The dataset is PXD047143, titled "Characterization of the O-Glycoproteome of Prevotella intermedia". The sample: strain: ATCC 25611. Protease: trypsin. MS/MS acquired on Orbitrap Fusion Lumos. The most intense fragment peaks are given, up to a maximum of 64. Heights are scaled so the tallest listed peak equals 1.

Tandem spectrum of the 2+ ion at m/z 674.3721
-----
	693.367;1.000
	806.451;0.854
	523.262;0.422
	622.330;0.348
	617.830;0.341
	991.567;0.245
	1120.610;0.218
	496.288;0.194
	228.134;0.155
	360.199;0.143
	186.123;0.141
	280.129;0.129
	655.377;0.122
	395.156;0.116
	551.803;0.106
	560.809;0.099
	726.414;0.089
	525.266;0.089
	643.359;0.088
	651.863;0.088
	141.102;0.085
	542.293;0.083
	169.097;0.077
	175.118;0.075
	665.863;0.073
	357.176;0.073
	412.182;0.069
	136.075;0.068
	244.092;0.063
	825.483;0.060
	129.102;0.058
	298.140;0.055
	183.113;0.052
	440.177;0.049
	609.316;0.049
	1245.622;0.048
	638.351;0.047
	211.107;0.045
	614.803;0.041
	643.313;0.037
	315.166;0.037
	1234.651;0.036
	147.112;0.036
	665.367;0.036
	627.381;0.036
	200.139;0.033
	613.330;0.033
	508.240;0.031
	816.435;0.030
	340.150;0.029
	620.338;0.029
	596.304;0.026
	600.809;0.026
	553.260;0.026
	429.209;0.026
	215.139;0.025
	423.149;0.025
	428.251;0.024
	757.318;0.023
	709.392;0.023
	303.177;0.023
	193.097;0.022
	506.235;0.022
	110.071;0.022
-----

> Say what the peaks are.
imm(Y) at 136.075; y1 at 175.118; a2 at 200.139; b2-NH3 at 211.107; b2 at 228.134; NE internal at 244.092; y3 at 303.177; EK[+57.0215] internal at 315.166; b3-NH3 at 340.150; b3 at 357.176; y4 at 360.199; EK[+57.0215]L internal at 428.251; NEK[+57.0215] internal at 429.209; y9(2+) at 496.288; y5-NH3 at 506.235; y5 at 523.262; b4-NH3 at 525.266; b4 at 542.293; b10(2+) at 551.803; y10(2+) at 560.809; y11-NH3(2+) at 609.316; y11(2+) at 617.830; y6 at 622.330; a5 at 627.381; b5-NH3 at 638.351; b5 at 655.377; parent-H2O(2+) at 665.367; parent-NH3(2+) at 665.863; y7 at 693.367; b6-NH3 at 709.392; b6 at 726.414; y8 at 806.451; b7 at 825.483; y9 at 991.567; y10 at 1120.610; y11 at 1234.651

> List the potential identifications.
INEK[+57.0215]LAVYGGAR
Posterior probability: 90%

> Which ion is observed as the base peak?
The ion y7 accounts for m/z 693.367: the last 7 residues (AVYGGAR), charge 1+.

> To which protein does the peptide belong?
Outer membrane protein beta-barrel domain-containing protein (CLI71_05805, A0A2A6EFG0), residues 207 to 218 (other genes whose proteins hold it: 10).